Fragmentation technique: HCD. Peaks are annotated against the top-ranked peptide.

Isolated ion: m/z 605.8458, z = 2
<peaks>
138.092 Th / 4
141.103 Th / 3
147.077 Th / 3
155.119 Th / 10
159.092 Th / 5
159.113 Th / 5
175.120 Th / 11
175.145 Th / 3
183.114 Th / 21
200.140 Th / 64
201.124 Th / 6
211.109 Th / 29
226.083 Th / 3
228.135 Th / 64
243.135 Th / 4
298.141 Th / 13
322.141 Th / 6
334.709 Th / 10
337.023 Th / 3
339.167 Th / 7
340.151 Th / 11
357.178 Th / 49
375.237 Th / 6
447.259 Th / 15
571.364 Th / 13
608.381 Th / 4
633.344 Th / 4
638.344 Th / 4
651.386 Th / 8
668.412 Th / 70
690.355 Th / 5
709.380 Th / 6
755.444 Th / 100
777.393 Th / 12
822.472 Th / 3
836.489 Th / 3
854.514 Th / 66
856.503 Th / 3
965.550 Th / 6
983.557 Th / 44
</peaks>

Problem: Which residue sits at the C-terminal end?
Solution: Arginine, i.e. R.

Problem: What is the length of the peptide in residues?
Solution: Its length is 11 residues.

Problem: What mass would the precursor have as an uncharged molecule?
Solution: 1209.677 Da, obtained as 2 × (m/z − 1.00728).

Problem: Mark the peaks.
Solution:
m/z 175.120: y1
m/z 183.114: VT-H2O internal
m/z 200.140: a2
m/z 201.124: VT internal
m/z 211.109: b2-NH3
m/z 228.135: b2
m/z 243.135: LE internal
m/z 334.709: y6^2
m/z 339.167: b3-H2O
m/z 340.151: b3-NH3
m/z 357.178: b3
m/z 375.237: y3
m/z 571.364: y5
m/z 651.386: y6-NH3
m/z 668.412: y6
m/z 755.444: y7
m/z 854.514: y8
m/z 965.550: y9-H2O
m/z 983.557: y9

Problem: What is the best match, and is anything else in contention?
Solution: NLEVSPPVTVR
P(correct): 0.99
Other contenders: nothing close

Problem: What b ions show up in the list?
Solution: b2 and b3.

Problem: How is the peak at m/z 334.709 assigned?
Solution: At m/z 334.709 the ion is y6^2, which denotes the last 6 residues (PPVTVR), charge 2+.

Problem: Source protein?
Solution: Protein-arginine deiminase type-4 (PADI4, Q9UM07), residues 409 to 419.

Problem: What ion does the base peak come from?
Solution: m/z 755.444 is assigned as y7, that is, the last 7 residues (SPPVTVR), charge 1+.